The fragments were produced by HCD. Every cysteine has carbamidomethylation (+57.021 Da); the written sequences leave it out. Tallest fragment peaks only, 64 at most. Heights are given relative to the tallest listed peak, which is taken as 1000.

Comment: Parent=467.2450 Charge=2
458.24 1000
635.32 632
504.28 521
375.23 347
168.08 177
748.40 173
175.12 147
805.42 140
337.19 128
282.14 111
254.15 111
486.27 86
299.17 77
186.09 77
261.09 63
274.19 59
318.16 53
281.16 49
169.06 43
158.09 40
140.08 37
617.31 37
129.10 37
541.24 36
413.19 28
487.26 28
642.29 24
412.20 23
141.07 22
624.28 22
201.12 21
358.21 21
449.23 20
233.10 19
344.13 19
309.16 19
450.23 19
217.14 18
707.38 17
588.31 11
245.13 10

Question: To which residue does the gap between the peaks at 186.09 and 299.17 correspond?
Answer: Gap of 113.08 observed, consistent with residue mass 113.08 for leucine or isoleucine (L/I).

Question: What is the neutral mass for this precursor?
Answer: The value is 932.475 Da, the product of (m/z − 1.00728) and 2.

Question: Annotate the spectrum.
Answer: 175.12 is y1 +R, 274.19 is y2 +V, 375.23 is y3 +T, 504.28 is y4 +E, 635.32 is y5 +M, 318.16 is y5(2+), 748.40 is y6 +I, 805.42 is y7 +G, 186.09 is b2 +QG, 299.17 is b3 +I, 358.21 is y3-17, 486.27 is y4-18, 617.31 is y5-18, 309.16 is y5-18(2+), 168.08 is b2-18, 169.06 is b2-17, 281.16 is b3-18, 282.14 is b3-17, 412.20 is b4-18, 413.19 is b4-17, 541.24 is b5-18, 642.29 is b6-18, 158.09 is a2, 458.24 is p-18(2+), 201.12 is int. TV, 217.14 is int. IM-28, 233.10 is int. ME-28, 245.13 is int. IM, 261.09 is int. ME

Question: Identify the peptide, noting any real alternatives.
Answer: QGIMETVR
Match confidence: 99%
Next best: none

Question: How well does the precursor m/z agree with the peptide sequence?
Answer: The theoretical m/z is 467.2448, which gives an error of +0.5 ppm.

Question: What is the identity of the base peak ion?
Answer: For m/z 458.24, the assignment is p-18(2+): the whole peptide after loss of water.

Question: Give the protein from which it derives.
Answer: T-cell surface glycoprotein CD1b (CD1B, P29016), residues 170 to 177.

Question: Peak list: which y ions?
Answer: y1, y2, y3, y4, y5, y6 and y7.